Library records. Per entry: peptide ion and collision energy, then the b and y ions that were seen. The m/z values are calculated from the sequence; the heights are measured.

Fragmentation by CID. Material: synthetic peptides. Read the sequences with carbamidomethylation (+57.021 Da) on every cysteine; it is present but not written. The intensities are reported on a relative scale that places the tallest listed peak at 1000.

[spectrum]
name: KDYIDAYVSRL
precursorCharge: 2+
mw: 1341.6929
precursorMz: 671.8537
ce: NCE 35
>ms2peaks
606.306 1000 = b10++
1214.605 590 = y10
1099.578 440 = y9
936.515 290 = y8
550.293 270 = y9++
607.806 120 = y10++
244.129 110 = b2
407.193 100 = b3
635.304 70 = b5
823.431 70 = y7
637.367 40 = y5
412.219 20 = y7++
468.761 20 = y8++
528.256 20 = b9++
968.472 20 = b8
354.706 10 = y6++
708.404 10 = y6

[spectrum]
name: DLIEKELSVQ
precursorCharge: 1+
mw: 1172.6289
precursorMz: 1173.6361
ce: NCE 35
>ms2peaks
1027.567 1000 = b9
841.467 390 = b7
728.383 260 = b6
928.499 240 = b8
1058.609 100 = y9
703.398 70 = y6
471.245 60 = b4
599.340 60 = b5
832.441 60 = y7
945.525 30 = y8

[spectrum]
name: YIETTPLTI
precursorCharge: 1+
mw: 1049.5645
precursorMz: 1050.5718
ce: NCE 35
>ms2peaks
443.286 1000 = y4
919.477 470 = b8
608.293 230 = b5
544.334 140 = y5
818.429 110 = b7
645.382 100 = y6
774.424 90 = y7
406.197 30 = b3
705.345 20 = b6

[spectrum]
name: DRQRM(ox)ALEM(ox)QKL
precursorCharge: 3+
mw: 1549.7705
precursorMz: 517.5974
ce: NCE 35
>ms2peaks
646.298 1000 = b10++
508.751 381 = b8++
582.268 381 = b9++
710.345 381 = b11++
444.229 190 = b7++
388.255 95 = y3
640.328 95 = y10++
703.330 95 = b5
260.197 48 = y2
389.212 48 = y6++
535.291 48 = y4
576.299 48 = y9++

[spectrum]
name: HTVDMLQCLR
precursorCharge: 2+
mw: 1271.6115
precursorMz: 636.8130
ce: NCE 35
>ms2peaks
1034.512 1000 = y8
935.444 460 = y7
820.417 440 = y6
1135.560 400 = y9
239.114 250 = b2
576.292 200 = y4
689.376 180 = y5
453.209 160 = b4
448.234 130 = y3
825.392 110 = b7
697.334 90 = b6
584.250 80 = b5
1098.507 60 = b9
338.182 40 = b3
568.284 40 = y9++
985.423 30 = b8
288.203 20 = y2
292.628 20 = b5++
549.757 20 = b9++
493.215 10 = b8++

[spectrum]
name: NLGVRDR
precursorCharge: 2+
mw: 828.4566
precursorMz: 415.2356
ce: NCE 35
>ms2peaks
655.352 1000 = b6
175.119 560 = y1
358.214 190 = y6++
301.672 170 = y5++
602.337 160 = y5
228.134 120 = b2
285.156 90 = b3
290.146 70 = y2
384.224 60 = b4
540.325 50 = b5
273.161 30 = y4++
446.247 30 = y3
328.180 20 = b6++
545.315 20 = y4

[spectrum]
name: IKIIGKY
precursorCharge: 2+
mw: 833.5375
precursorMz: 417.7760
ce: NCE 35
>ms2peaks
593.366 1000 = y5
242.186 300 = b2
480.282 270 = y4
361.234 220 = y6++
653.471 190 = b6
367.198 170 = y3
182.081 150 = y1
355.270 150 = b3
468.354 60 = b4
721.461 60 = y6
327.239 50 = b6++
310.176 30 = y2
525.376 20 = b5

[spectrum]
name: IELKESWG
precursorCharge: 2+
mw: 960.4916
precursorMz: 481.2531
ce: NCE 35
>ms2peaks
719.372 1000 = y6
243.134 550 = b2
443.737 280 = b7++
606.288 140 = y5
848.415 90 = y7
356.218 70 = b3
350.697 60 = b6++
700.388 50 = b6
262.119 40 = y2
349.151 20 = y3
360.190 20 = y6++
424.711 20 = y7++
613.356 20 = b5
242.660 10 = b4++

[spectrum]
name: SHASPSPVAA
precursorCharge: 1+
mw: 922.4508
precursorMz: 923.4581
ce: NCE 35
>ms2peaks
834.410 1000 = b9
541.298 670 = y6
763.373 660 = b8
628.330 340 = y7
357.213 210 = y4
567.252 210 = b6
383.167 160 = b4
699.367 160 = y8
296.135 50 = b3
444.245 40 = y5
836.426 40 = y9
480.220 30 = b5

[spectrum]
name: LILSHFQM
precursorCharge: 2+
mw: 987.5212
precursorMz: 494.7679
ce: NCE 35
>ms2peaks
762.360 1000 = y6
839.477 530 = b7
227.175 280 = b2
420.242 220 = b7++
649.276 140 = y5
150.058 90 = y1
438.226 80 = y7++
711.419 60 = b6
278.117 50 = y2
381.684 50 = y6++
340.259 40 = b3
425.185 40 = y3
875.444 40 = y7
562.244 30 = y4
564.350 30 = b5
427.292 20 = b4

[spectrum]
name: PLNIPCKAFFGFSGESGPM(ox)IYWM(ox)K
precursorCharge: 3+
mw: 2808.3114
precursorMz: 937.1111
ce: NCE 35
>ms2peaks
1186.531 1000 = y20++
1084.021 730 = b20++
1057.484 700 = y8
876.924 670 = b16++
643.291 640 = y4
1165.553 560 = b21++
1144.517 490 = y9
905.435 480 = b17++
833.408 460 = b15++
1000.463 430 = y7
1057.989 420 = y18++
480.228 310 = y3
438.271 270 = b4
1300.095 240 = y22++
1258.593 210 = b22++
1332.110 210 = b23++
1330.581 200 = y11
325.187 190 = b3
1188.623 190 = b10
500.735 170 = y7++
1417.613 160 = y12
740.376 150 = b13++
1027.479 140 = b19++
756.375 130 = y5
1392.713 130 = b12
884.889 120 = y15++
1041.555 120 = b9
572.762 110 = y9++
1245.645 110 = b11
709.310 100 = y12++
894.487 100 = b8
1273.559 100 = y10
811.355 90 = y14++
823.449 90 = b7
665.794 80 = y11++
768.887 80 = b14++
782.844 80 = y13++
903.410 80 = y6
1243.073 80 = y21++
695.354 60 = b6
696.860 60 = b12++
1479.745 60 = b13
1665.809 60 = b15
294.148 50 = y2
529.246 40 = y8++
637.283 40 = y10++
958.423 40 = y16++
1621.703 40 = y14
1138.005 30 = y19++
1536.767 30 = b14
452.209 20 = y6++
521.281 20 = b9++
535.324 20 = b5
623.326 20 = b11++
953.961 20 = b18++
1356.637 20 = y23++
1564.681 20 = y13
1752.841 20 = b16
1809.863 20 = b17
594.815 10 = b10++

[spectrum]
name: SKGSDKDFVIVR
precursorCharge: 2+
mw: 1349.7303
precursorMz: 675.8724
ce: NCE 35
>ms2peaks
568.309 1000 = y10++
633.408 550 = y5
1135.611 510 = y10
876.530 440 = y7
748.435 330 = y6
475.215 260 = b5
632.356 190 = y11++
603.310 140 = b6
991.557 140 = y8
1078.589 140 = y9
1176.626 130 = b11
718.337 120 = b7
387.271 100 = y3
486.340 80 = y4
964.473 80 = b9
1077.557 70 = b10
216.134 60 = b2
274.187 50 = y2
438.769 40 = y7++
360.188 30 = b4
496.282 30 = y8++
539.282 30 = b10++
865.405 30 = b8
273.156 20 = b3
588.817 20 = b11++
302.158 10 = b6++
482.740 10 = b9++

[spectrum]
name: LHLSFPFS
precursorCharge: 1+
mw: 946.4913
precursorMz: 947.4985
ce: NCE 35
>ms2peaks
598.335 1000 = b5
842.456 230 = b7
364.234 190 = b3
350.171 120 = y3
697.356 100 = y6
497.239 90 = y4
695.388 50 = b6
451.266 40 = b4
834.414 30 = y7
584.271 20 = y5